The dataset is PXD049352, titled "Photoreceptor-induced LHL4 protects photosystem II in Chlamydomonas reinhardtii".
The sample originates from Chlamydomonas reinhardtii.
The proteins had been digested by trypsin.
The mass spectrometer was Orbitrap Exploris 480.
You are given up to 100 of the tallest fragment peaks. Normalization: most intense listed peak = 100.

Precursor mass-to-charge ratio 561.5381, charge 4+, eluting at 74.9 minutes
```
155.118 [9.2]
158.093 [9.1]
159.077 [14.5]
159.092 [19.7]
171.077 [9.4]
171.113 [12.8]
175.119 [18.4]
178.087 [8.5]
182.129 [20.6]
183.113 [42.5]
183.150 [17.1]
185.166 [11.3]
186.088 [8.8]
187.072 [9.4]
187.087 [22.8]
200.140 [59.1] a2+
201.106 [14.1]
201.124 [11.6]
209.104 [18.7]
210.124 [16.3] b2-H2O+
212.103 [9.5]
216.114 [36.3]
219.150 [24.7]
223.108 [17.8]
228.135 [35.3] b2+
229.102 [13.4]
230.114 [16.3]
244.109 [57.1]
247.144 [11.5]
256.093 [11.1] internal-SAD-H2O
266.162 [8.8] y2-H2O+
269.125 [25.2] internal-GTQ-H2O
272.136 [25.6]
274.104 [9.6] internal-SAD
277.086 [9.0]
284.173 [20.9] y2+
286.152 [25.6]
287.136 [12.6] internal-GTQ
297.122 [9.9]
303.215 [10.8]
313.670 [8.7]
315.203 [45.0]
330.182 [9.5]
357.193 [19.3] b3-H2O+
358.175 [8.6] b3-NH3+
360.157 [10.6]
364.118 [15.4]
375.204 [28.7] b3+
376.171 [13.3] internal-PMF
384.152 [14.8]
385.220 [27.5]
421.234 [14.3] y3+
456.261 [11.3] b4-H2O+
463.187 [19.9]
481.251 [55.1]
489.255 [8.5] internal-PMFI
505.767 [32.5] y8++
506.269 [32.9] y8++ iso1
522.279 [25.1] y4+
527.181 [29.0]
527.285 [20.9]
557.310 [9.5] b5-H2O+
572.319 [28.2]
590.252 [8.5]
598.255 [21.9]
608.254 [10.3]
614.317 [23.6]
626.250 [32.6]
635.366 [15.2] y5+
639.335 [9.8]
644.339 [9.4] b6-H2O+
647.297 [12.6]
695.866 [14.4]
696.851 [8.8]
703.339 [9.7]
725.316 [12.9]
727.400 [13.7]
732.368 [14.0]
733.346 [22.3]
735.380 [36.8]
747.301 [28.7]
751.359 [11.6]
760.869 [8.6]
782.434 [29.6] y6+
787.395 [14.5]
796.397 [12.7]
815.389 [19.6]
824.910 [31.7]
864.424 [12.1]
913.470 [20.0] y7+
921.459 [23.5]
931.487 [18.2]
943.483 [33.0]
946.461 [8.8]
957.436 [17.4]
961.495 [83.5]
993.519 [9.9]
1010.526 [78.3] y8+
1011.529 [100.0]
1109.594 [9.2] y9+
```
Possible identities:
#1 QVFVTSADGTQVPMFITHHK 99%
Mods: none; Chemical formula: C101H155N27O29S; Calculated monoisotopic mass: 2242.1205 Da; Mass error: +1.3 ppm; Matched intensity: 27%; Bond coverage: 10 of 19; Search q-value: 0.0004; Residues whose order the peaks leave open: Q1-V2, V4-Q11, H19-K20